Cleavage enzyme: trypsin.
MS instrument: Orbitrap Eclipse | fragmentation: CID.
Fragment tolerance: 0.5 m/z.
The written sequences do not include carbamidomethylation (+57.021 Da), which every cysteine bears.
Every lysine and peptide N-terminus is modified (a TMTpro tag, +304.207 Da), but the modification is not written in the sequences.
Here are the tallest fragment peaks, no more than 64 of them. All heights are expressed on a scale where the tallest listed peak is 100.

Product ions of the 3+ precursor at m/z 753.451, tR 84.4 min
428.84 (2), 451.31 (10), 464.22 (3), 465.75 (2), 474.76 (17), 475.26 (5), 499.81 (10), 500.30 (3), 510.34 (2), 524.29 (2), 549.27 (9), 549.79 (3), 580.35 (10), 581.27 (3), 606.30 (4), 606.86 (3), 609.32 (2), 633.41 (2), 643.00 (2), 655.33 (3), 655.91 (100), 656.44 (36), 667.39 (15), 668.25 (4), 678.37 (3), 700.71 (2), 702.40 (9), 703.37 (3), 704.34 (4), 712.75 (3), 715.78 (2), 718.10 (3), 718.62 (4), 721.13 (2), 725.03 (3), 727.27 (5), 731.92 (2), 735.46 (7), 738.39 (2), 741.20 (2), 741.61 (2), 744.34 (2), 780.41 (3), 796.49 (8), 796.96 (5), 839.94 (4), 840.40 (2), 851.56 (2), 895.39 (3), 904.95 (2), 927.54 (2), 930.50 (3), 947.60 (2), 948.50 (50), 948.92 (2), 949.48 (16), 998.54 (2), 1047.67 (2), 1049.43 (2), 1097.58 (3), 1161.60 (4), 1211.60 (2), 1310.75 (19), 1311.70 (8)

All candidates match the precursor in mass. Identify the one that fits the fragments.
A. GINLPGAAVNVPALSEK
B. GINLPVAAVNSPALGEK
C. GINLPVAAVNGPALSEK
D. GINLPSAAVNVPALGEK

A: GINLPGAAVNVPALSEK.

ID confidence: very strong
Fragment assignments: 451.31 [y1+] | 474.76 [y6++] | 475.26 [b2+] | 499.81 [b8++] | 549.27 [b9++] | 580.35 [y2+] | 606.30 [b10++] | 655.91 [b11++] | 667.39 [y3+] | 668.25 [y3+ 13C] | 702.40 [b4+] | 703.37 [b4+ 13C] | 704.34 [b12++] | 780.41 [y4+] | 796.49 [b14++] | 839.94 [b15++] | 927.54 [b7+] | 930.50 [y6-H2O+] | 948.50 [y6+] | 998.54 [b8+] | 1097.58 [b9+] | 1161.60 [y8+] | 1211.60 [b10+] | 1310.75 [b11+] | 1311.70 [b11+ 13C]